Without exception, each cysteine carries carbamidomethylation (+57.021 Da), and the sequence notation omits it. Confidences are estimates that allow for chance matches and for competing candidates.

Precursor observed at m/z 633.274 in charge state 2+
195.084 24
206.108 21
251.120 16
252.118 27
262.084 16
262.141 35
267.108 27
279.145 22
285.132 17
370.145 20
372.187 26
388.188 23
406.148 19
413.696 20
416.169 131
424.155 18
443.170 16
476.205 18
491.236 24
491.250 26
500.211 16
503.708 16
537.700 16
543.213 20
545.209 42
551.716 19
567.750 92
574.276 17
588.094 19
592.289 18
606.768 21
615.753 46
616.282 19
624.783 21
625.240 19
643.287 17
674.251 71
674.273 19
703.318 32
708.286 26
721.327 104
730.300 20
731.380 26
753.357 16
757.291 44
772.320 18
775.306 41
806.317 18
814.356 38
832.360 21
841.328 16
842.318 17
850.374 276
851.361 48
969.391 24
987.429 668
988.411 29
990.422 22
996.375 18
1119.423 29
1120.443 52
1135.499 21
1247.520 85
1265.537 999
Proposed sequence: MFHEETQTDK
Reliability: 99%
PTMs: none
Chemical formula: C53H80N14O20S
Calculated mass: 1264.5394 Da
Matched intensity: 73%
Cleavages seen: 8 of 9
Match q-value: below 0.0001
Source protein: C-1-tetrahydrofolate synthase, cytoplasmic (MTHFD1, A4FUD0)
Protein's organism: Bos taurus
Stretches of unproven order: Q7-T8
What each peak is:
a2 251.120
y2 262.141
internal HE 267.108
internal FH 285.132
b3 416.169
b7-18^2 443.170
y4 491.250
internal FHEE 543.213
b4 545.209
b9-17^2 551.716
y9^2 567.750
y5-18 574.276
y5 592.289
b5 674.251
y6-18 703.318
y6 721.327
b6-18 757.291
b6 775.306
y7-18 832.360
y7 850.374
y8 987.429
b9 1119.423
precursor 1265.537

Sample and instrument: Sample species: Bos taurus. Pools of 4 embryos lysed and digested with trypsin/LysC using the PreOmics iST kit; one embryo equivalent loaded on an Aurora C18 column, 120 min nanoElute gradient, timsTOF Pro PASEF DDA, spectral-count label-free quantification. Recorded for this sample: material: pool of 4 embryos; time: 4-6 cell stage. Peptides were produced with trypsin as the protease. MS used: timsTOF.